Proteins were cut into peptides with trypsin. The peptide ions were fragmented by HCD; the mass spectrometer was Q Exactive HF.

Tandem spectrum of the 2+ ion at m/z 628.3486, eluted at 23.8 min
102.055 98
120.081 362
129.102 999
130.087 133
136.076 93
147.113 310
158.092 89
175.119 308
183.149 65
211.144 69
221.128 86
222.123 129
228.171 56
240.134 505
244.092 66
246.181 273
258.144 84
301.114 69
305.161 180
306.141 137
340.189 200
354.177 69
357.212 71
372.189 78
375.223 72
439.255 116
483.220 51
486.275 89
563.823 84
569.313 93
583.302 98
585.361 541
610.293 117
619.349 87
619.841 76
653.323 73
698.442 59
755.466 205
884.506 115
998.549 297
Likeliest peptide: EKNEGLPLEVK (prob. 0.99)
PTMs: none
Elemental formula: C55H94N14O19
Theoretical neutral mass: 1254.6820 Da
Cleavages seen: 9 of 10
Precursor neutral mass: 1254.683 Da
Peak annotations:
a1: 102.055
y1-H2O: 129.102
y1-NH3: 130.087
y1: 147.113
internal LP-CO: 183.149
internal LP: 211.144
y2-H2O: 228.171
b2-H2O: 240.134
internal NE: 244.092
y2: 246.181
b2: 258.144
internal NEG: 301.114
internal PLE: 340.189
b3-H2O: 354.177
y3-H2O: 357.212
b3: 372.189
y3: 375.223
internal PLEV: 439.255
b4-H2O: 483.220
y10++: 563.823
y5: 585.361
p-H2O++: 619.349
p-NH3++: 619.841
b6-H2O: 653.323
y6: 698.442
y7: 755.466
y8: 884.506
y9: 998.549